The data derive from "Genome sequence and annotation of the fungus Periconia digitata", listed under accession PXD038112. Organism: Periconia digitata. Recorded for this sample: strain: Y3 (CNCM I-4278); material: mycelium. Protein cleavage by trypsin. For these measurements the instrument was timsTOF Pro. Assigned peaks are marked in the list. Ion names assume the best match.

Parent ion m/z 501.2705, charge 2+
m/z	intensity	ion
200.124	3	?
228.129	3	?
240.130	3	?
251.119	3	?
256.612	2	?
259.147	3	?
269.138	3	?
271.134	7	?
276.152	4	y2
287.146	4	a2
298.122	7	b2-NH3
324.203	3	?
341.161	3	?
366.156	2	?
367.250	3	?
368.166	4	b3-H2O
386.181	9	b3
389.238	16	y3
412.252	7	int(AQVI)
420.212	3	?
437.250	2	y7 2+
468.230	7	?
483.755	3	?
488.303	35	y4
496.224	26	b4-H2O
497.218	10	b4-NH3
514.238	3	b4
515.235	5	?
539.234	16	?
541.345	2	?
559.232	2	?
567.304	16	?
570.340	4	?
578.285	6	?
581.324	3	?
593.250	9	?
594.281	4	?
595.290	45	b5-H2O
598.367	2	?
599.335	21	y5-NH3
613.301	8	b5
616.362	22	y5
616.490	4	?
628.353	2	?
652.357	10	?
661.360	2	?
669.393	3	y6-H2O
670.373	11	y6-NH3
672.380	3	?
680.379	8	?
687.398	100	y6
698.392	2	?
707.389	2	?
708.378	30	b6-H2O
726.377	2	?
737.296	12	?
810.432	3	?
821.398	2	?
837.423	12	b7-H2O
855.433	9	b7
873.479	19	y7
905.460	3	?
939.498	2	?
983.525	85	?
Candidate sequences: {"QWAQVIEK": "99%"}
Modified residues: none
Molecular formula: C46H72N12O13
Monoisotopic mass: 1000.5342 Da
Share of listed intensity explained: 61%
Backbone bonds with an ion: 7 of 7
Protein's organism: Periconia digitata